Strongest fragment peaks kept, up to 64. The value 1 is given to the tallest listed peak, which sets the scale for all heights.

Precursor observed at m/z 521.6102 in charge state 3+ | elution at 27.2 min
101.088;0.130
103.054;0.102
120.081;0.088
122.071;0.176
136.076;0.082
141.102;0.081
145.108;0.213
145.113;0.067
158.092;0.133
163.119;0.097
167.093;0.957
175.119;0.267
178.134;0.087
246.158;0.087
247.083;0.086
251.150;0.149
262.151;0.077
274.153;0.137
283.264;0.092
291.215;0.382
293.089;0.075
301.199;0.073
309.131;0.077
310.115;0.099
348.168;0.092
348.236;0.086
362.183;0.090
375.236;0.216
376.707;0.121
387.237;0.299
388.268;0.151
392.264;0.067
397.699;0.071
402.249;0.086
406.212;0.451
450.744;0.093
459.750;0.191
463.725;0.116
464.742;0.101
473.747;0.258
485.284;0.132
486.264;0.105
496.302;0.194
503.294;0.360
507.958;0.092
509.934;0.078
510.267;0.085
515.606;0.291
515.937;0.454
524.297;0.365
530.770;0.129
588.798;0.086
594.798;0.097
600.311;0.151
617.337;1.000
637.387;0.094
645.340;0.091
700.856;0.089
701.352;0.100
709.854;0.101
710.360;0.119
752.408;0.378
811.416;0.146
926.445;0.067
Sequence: [+144.1021]-ELHLDH[+57.0215]NQISR
Posterior probability: 0.90
Theoretical neutral mass: 1561.8083 Da
Share of listed intensity explained: 62%
Backbone bonds with an ion: 10 of 10
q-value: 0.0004
Protein: Fibromodulin (FMOD, Q06828)
Taxon: Homo sapiens
Neutral mass: 1561.809 Da
Marked peaks: 145.108 is cleaved tag, 158.092 is y1-NH3, 175.119 is y1, 246.158 is a1, 251.150 is LH internal, 262.151 is y2, 274.153 is b1, 309.131 is H[+57.0215]N internal, 310.115 is DH[+57.0215] internal, 375.236 is y3, 376.707 is b5^2, 387.237 is b2, 397.699 is y6-NH3^2, 406.212 is y6^2, 463.725 is y7^2, 464.742 is b6-H2O^2, 473.747 is b6^2, 485.284 is y4-H2O, 486.264 is y4-NH3, 496.302 is a3, 503.294 is y4, 515.606 is precursor-H2O^3, 515.937 is precursor-NH3^3, 524.297 is b3, 530.770 is b7^2, 588.798 is y9^2, 594.798 is b8^2, 600.311 is y5-NH3, 617.337 is y5, 645.340 is y10^2, 752.408 is b5, 811.416 is y6, 926.445 is y7

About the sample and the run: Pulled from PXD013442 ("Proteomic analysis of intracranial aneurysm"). Species sampled: Homo sapiens. Experimental condition: material: brain vessel tissue; groups in itraq mix: control and three intracranial aneurysm subgroups (pooled). Proteins were proteolysed with trypsin. Mass spectrometer LTQ Orbitrap, fragmentation HCD.